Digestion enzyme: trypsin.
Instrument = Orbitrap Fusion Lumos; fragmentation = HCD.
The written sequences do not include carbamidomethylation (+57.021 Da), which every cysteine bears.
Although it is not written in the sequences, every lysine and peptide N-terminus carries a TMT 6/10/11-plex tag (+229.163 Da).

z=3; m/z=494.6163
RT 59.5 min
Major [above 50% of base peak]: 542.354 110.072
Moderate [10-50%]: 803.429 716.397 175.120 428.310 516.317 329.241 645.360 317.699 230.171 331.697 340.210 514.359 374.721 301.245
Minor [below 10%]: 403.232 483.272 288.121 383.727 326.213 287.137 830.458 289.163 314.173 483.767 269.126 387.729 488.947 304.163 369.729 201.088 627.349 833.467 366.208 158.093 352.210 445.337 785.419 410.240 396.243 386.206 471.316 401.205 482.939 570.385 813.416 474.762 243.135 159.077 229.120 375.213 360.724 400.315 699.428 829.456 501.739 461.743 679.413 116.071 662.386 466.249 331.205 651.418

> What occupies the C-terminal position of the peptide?
R (arginine).

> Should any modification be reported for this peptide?
The answer is no.

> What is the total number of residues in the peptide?
It has 11 residues.

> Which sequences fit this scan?
1. VVNHSAELVER (confident, 99%)

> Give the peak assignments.
110.072 -> immonium H, 158.093 -> y1-NH3, 159.077 -> int(SA), 175.120 -> y1, 201.088 -> int(AE), 229.120 -> int(VE), 230.171 -> whole tag, 243.135 -> int(EL), 287.137 -> y2-NH3, 288.121 -> int(SAE), 301.245 -> a1, 304.163 -> y2, 314.173 -> int(AEL), 329.241 -> b1, 331.205 -> b4-H2O++, 331.697 -> b4-NH3++, 340.210 -> b4++, 374.721 -> b5-H2O++, 375.213 -> b5-NH3++, 383.727 -> b5++, 386.206 -> y3-NH3, 400.315 -> a2, 401.205 -> int(SAEL), 403.232 -> y3, 410.240 -> b6-H2O++, 428.310 -> b2, 461.743 -> y8-H2O++, 474.762 -> b7-H2O++, 483.767 -> b7++, 514.359 -> a3, 516.317 -> y4, 542.354 -> b3, 627.349 -> y5-H2O, 645.360 -> y5, 651.418 -> a4, 662.386 -> b4-NH3, 679.413 -> b4, 716.397 -> y6, 785.419 -> y7-H2O, 803.429 -> y7

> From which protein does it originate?
Methyl-accepting chemotaxis sensory transducer with Cache sensor (Dhaf_0078, B8FY42), residues 386 to 396.

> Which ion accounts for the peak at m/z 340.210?
That's b4++ at m/z 340.210, in other words the first 4 residues (VVNH), charge 2+.

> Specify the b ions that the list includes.
b1, b2, b3, b4, b5 and b7.

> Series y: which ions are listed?
y1, y2, y3, y4, y5, y6 and y7.